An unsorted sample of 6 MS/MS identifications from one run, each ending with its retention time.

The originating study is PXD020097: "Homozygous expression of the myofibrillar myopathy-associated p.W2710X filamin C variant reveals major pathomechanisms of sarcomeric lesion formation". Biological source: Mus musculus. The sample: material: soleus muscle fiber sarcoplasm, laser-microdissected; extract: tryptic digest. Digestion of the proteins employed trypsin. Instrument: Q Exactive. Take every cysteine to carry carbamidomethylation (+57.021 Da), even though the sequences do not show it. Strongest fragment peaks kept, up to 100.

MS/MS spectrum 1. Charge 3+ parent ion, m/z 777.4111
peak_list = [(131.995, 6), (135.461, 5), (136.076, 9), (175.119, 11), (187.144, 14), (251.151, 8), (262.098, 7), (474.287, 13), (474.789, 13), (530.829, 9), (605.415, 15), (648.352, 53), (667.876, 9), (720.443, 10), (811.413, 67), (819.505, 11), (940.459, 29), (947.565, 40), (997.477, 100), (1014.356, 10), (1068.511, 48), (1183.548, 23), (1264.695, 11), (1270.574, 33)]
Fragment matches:
175.12  y1 +R
648.35  y5
811.41  y6 +Y
940.46  y7 +E
997.48  y8 +G
1068.51  y9 +A
1183.55  y10 +D
1270.57  y11 +S
605.42  b5
720.44  b6 +D
819.51  b7 +V
947.57  b8 +Q
474.29  b8^2
530.83  b9^2 +L
251.15  int LH
136.08  imm(Y)
474.79  b8^2 iso1
Suggested sequence: KLHIIDVQLSDAGEYTCVLR [0.99]
RT: 71.8 min

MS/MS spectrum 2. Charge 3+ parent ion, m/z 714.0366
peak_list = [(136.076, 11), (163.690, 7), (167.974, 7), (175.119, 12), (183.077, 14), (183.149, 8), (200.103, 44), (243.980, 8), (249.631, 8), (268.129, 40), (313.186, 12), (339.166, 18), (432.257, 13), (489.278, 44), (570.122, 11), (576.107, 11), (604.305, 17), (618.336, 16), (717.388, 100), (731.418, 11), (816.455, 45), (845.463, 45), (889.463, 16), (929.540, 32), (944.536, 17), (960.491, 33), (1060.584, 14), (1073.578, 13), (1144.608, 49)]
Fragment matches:
175.12  y1 +R
489.28  y4 +NVT
604.31  y5 +D
717.39  y6 +I
816.46  y7 +V
929.54  y8 +L
1060.58  y9 +M
200.10  b2 +AQ
313.19  b3 +I
1144.61  y10-NH3
183.08  b2-NH3
136.08  imm(Y)
Suggested sequence: AQIEVTSSYTMLVIDNVTR [0.99]
RT: 87.3 min

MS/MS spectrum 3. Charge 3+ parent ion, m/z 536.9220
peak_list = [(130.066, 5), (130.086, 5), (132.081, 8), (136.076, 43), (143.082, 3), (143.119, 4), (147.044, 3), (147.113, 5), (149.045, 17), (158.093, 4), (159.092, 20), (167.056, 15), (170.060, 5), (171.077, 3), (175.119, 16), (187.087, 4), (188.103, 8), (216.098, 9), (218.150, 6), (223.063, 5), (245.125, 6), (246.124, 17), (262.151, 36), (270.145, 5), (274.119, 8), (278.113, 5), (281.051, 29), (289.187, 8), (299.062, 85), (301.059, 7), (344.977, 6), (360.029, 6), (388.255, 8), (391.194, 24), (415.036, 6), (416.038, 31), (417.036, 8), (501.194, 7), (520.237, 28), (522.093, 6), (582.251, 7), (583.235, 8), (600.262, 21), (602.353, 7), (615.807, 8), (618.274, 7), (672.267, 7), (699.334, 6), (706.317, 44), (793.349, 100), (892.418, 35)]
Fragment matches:
175.12  y1 +R
262.15  y2 +S
391.19  y3 +E
520.24  y4 +E
706.32  y5 +W
793.35  y6 +S
892.42  y7 +V
216.10  b2 +NT
618.27  b6
158.09  y1-NH3
245.13  y2-NH3
501.19  b5-H2O
600.26  b6-H2O
699.33  b7-H2O
188.10  a2
246.12  int SW-CO
274.12  int SW
159.09  imm(W)
Suggested sequence: NTDTSVVVSWEESR [0.99]
RT: 57.5 min

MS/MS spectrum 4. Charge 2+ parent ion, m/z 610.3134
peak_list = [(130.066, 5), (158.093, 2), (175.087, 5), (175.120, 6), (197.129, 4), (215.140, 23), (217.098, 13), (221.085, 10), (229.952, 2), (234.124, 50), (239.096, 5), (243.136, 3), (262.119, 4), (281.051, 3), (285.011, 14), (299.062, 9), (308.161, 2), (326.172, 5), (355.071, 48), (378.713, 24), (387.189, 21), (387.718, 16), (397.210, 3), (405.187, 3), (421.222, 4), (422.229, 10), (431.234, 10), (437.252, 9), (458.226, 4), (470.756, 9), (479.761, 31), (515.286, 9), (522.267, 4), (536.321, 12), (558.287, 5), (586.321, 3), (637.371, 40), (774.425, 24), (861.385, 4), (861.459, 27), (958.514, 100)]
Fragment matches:
175.12  y1 +R
437.25  y3 +YV
536.32  y4 +V
637.37  y5 +T
774.43  y6 +H
387.72  y6^2
861.46  y7 +S
431.23  y7^2
958.51  y8 +P
479.76  y8^2
262.12  b2 +NF
158.09  y1-NH3
378.71  y6-H2O^2
422.23  y7-H2O^2
470.76  y8-H2O^2
234.12  a2
522.27  int PSHTV
Suggested sequence: NFPSHTVYVR [0.99]
RT: 32.7 min

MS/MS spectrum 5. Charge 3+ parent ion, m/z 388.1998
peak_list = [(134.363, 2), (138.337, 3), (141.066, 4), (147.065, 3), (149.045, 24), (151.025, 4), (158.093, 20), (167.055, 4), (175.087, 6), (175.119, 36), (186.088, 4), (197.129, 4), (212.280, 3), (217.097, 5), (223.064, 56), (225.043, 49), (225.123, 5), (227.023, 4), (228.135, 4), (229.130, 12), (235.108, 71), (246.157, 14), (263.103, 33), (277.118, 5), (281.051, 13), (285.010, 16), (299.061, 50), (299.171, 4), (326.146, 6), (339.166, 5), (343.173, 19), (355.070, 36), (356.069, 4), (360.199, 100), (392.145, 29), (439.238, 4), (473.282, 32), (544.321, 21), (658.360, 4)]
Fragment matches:
175.12  y1 +R
246.16  y2 +A
360.20  y3 +N
473.28  y4 +L
544.32  y5 +A
658.36  y6 +N
263.10  b2 +DF
392.15  b3 +E
158.09  y1-NH3
229.13  y2-NH3
343.17  y3-NH3
235.11  a2
186.09  int NA
228.14  int LN
277.12  int FE
299.17  int LNA
Suggested sequence: DFELNALNAR [0.99]
RT: 65.2 min

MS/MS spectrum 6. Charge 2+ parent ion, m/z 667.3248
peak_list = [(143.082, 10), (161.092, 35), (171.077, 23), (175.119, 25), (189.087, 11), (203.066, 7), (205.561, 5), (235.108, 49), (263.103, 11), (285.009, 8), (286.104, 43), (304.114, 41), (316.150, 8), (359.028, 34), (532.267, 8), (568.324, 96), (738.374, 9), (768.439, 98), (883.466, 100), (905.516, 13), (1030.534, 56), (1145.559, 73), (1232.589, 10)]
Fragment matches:
175.12  y1 +R
568.32  y4 +FFV
768.44  y6 +TV
883.47  y7 +D
1030.53  y8 +F
1145.56  y9 +D
1232.59  y10 +S
189.09  b2 +TS
304.11  b3 +D
171.08  b2-H2O
286.10  b3-H2O
161.09  a2
203.07  int SD
235.11  int DF-CO
263.10  int DF
316.15  int DTV
Suggested sequence: TSDFDTVFFVR [0.99]
RT: 79.0 min